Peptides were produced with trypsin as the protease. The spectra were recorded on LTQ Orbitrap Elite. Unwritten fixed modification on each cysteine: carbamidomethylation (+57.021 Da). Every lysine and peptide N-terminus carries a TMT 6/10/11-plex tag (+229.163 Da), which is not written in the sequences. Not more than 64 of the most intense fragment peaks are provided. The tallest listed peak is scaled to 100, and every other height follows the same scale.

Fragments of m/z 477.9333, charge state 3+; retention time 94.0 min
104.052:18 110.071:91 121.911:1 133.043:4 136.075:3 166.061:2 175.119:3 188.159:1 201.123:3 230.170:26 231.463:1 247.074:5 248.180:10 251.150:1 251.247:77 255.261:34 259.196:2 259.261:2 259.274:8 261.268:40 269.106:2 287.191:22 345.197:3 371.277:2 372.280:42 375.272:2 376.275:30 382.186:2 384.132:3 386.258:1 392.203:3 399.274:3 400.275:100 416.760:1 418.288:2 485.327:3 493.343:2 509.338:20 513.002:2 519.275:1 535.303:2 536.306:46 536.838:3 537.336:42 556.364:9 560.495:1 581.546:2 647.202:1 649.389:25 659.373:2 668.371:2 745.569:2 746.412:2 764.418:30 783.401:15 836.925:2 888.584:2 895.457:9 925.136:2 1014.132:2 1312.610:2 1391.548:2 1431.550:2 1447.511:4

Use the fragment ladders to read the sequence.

In neutral form, the 3+ precursor at m/z 477.9333 has a mass of 1430.778 Da.

Series: y; read from: C-terminus; start: water plus a proton (19.018):
y1 376.275: +357.257 = K(+229.16)
y2 536.306: +160.031 = C(+57.02)
y3 649.389: +113.083 = L/I
y4 764.418: +115.029 = D
y5 895.457: +131.039 = M
Step from the final y ion to the whole peptide (MH+): 536.33 = residues left unassigned

b-ion series, N-terminus onward, starting at 1.007 (a proton):
b1 287.191: +286.184 = G with the terminal +229.16
b2 400.275: +113.084 = L/I
b3 537.336: +137.061 = H
b4 668.371: +131.035 = M
b5 783.401: +115.030 = D
From the last b ion to the whole peptide (MH+, less water): 630.37 = residues left unassigned

The matching sequence is GLHMDLCK, which has a calculated mass of 1430.778 Da. These steps cannot tell L from I.

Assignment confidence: 99%
Peak labels: 376.275 -> y1, 536.306 -> y2, 649.389 -> y3, 764.418 -> y4, 895.457 -> y5, 287.191 -> b1, 400.275 -> b2, 537.336 -> b3, 668.371 -> b4, 783.401 -> b5, 392.203 -> b5^2, 519.275 -> y2-17, 746.412 -> y4-18, 259.196 -> a1, 372.280 -> a2, 509.338 -> a3, 247.074 -> int MD, 251.150 -> int LH, 269.106 -> int HM, 384.132 -> int HMD, 104.052 -> immonium M, 110.071 -> immonium H, 133.043 -> immonium C(cam), 230.170 -> tag ion